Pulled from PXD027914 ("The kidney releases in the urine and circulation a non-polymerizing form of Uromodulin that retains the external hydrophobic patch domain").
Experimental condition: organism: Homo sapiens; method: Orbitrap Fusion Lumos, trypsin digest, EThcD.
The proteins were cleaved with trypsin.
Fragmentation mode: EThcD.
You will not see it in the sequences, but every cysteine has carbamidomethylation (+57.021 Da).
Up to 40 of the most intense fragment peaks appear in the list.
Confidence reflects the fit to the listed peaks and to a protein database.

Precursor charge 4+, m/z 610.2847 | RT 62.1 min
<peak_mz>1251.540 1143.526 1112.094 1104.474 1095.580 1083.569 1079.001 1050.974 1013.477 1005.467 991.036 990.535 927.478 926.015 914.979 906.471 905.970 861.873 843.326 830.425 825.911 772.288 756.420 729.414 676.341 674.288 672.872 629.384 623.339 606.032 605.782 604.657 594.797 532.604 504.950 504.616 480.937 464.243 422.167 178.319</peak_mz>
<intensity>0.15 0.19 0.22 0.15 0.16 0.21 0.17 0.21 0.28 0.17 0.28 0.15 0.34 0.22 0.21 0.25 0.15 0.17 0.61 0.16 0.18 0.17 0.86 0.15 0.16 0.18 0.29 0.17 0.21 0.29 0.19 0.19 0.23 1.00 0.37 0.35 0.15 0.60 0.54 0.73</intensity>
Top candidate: HEFAGDDAPFFTPGSEGAHLHAK
Probability correct: 90%
Mods: none
Molecular formula: C110H152N30O34
Error: +0.4 ppm
Bond coverage: 7 of 22
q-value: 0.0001
Measured neutral mass: 2437.110 Da
Order not fixed by the main ion series: H1-D6, P9-F10, T12-E16, G17-L20, H21-K23
Peak labels:
  422.167 b8++
  532.604 y15+++
  594.797 z12++
  605.782 parent-H2O++++
  606.032 parent-NH3++++
  674.288 c6
  676.341 y13++
  772.288 b7
  825.911 z16++
  843.326 b8
  861.873 c16++
  1050.974 c20++
  1104.474 c10
  1251.540 c11